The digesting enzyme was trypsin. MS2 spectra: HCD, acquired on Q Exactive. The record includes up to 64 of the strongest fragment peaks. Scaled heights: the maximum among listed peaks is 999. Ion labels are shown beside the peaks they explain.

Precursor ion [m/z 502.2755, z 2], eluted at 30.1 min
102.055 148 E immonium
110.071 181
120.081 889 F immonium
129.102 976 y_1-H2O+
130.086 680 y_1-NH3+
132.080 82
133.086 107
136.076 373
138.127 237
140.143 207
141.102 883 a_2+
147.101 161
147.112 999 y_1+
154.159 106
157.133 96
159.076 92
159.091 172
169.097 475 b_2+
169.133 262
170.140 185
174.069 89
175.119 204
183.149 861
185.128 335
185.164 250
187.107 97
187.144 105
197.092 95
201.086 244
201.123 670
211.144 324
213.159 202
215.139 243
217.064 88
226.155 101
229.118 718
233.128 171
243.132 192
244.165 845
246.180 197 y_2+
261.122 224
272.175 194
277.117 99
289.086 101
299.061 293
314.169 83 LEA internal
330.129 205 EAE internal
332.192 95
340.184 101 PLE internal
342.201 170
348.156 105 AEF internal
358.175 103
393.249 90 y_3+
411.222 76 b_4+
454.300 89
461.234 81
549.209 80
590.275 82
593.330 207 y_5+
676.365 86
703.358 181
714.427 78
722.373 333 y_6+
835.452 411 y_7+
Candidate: APLEAEFVK
Estimated probability: 99%
Close rivals: none found
Mods: none
Bond coverage: 6 of 8
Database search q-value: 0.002
Order not shown by the fragments: A1-P2, A5-E6